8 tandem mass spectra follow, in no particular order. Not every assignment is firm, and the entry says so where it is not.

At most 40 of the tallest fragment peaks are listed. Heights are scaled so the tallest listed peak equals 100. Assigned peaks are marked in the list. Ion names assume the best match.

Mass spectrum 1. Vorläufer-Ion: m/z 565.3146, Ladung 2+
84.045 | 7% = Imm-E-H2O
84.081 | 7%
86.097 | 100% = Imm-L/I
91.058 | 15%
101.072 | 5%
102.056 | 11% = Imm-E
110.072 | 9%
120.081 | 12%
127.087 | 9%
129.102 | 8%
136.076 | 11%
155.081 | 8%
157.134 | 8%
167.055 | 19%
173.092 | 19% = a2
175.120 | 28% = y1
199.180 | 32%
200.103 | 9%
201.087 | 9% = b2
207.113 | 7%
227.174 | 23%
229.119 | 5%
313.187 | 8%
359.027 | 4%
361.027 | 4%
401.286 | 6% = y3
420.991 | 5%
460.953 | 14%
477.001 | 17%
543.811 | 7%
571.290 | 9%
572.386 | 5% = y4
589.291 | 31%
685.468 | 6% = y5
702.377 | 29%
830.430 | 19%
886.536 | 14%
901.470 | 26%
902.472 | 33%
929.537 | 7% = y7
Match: AEDEIK(+43.01)LIR (prob. 75%); other (prob. 25%)

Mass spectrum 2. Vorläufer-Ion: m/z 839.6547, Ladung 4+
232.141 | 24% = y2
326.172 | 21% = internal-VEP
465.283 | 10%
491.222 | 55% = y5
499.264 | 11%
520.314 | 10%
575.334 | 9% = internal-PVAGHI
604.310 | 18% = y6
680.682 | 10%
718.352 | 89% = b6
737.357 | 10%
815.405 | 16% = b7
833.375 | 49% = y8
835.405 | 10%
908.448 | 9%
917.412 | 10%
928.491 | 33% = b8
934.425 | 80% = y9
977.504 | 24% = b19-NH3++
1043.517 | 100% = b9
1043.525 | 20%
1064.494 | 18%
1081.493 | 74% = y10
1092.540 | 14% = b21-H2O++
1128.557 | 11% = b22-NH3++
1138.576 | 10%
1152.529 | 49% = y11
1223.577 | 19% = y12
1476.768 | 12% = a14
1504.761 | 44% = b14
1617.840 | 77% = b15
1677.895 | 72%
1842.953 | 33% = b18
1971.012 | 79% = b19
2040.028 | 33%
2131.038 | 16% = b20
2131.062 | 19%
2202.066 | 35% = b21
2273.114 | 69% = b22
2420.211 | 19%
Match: FRGEVEPIDPVAGHIPGAQC(+57.02)AAFTDNLGSDGR as its M+2 isotope (prob. 98%)

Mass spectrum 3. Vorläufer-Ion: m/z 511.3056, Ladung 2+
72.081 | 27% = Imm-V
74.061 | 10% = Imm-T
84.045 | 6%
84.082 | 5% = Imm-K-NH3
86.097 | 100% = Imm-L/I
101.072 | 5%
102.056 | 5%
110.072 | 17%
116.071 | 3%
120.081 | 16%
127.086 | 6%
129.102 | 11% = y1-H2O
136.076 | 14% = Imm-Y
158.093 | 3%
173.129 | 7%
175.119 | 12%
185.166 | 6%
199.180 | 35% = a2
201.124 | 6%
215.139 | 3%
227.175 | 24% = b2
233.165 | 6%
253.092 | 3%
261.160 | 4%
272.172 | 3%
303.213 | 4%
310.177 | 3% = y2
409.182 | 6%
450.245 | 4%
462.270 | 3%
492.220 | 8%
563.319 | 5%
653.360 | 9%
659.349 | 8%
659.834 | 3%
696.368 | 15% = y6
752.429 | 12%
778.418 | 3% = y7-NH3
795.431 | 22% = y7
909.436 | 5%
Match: LLVGTGK(+43.01)YK (prob. 40%); other (prob. 60%)

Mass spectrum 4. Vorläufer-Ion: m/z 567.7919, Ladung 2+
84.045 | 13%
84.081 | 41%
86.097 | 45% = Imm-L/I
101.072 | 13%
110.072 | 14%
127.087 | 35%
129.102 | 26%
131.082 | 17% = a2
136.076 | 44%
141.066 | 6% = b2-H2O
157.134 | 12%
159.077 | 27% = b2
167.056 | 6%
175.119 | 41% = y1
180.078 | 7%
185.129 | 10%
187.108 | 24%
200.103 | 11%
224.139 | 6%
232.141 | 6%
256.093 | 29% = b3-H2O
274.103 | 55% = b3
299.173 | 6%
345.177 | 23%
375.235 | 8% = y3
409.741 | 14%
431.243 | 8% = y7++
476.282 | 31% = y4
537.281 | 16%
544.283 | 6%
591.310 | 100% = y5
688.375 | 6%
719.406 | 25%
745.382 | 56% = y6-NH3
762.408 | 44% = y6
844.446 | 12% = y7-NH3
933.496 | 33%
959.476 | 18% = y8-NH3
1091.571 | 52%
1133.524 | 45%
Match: ASDVK(+43.01)DTSLR (prob. 90%)
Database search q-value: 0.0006

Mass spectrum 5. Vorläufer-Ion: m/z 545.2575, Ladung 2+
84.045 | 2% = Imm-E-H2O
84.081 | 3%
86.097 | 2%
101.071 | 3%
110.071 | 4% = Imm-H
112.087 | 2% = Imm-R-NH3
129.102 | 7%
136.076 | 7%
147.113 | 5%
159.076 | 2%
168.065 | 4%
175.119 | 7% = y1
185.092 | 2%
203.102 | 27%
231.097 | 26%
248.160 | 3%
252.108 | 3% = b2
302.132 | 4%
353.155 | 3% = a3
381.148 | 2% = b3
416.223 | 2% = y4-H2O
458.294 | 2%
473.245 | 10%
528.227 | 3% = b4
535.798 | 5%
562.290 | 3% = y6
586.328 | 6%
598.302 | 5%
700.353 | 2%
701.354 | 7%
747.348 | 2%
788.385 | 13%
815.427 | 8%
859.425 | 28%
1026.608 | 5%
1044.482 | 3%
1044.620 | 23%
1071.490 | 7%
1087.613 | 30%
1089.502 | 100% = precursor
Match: (+57.02)-GHEFGATTGR (prob. 25%); GH(+57.02)EFGATTGR (prob. 10%); other (prob. 65%)

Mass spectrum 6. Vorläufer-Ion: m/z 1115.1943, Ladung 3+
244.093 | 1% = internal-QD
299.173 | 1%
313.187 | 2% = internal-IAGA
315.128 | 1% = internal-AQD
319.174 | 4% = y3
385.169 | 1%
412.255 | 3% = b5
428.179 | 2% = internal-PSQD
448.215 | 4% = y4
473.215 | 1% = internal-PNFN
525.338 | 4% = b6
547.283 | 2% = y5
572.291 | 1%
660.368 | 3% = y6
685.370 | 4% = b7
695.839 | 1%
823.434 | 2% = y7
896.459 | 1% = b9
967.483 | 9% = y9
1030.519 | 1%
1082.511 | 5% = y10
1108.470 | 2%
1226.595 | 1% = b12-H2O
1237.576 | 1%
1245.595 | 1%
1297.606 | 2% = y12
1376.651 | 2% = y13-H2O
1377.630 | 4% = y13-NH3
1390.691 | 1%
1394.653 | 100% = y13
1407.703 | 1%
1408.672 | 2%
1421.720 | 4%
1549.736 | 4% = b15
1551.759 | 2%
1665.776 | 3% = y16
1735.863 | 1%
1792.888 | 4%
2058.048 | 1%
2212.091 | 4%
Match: VIAGAIC(+57.02)PNFNSYAAQDGVPSQDGSYLVESGR as its M+1 isotope (prob. 85%); other (prob. 15%)
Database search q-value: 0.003

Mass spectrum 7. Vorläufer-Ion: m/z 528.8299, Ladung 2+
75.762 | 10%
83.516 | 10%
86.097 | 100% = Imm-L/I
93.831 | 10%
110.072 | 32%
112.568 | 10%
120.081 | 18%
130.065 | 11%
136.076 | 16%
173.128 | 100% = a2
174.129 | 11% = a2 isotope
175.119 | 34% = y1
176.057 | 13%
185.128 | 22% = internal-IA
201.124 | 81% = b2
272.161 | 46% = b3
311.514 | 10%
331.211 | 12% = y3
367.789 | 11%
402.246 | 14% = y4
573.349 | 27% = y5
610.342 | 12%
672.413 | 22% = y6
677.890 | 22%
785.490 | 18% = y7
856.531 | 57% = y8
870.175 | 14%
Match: SIALVK(+43.01)AGVR (prob. 90%)
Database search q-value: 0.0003

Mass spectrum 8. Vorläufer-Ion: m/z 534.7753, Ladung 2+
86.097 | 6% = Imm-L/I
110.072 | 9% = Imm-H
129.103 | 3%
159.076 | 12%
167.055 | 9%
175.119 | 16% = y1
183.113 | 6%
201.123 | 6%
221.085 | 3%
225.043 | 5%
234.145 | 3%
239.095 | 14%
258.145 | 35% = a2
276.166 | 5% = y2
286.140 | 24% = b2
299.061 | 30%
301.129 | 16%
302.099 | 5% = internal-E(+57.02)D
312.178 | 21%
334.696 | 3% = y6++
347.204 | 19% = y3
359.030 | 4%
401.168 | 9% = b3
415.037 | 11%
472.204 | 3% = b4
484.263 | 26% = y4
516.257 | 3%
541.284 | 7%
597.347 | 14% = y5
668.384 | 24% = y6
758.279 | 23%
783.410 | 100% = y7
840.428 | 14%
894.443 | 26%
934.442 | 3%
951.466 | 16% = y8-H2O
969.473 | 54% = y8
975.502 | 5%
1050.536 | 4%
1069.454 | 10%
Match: VE(+57.02)DALHATR (prob. 75%); other (prob. 25%)

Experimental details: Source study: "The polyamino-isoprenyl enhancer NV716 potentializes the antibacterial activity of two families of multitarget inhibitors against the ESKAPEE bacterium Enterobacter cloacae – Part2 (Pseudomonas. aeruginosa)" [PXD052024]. Species sampled: Pseudomonas aeruginosa BWHPSA046. Target proteins of the cyclophostin/cyclipostin analog inhibitor probe CyC32yne were captured from a total lysate of Pseudomonas aeruginosa PAO1 by click-chemistry activity-based protein profiling. Probe-treated lysate was compared with a DMSO control lysate by label-free proteomics. Digestion: trypsin. Run on Q Exactive Plus. Multiply charged fragments may be listed at their singly charged m/z, since the data were charge-deconvoluted.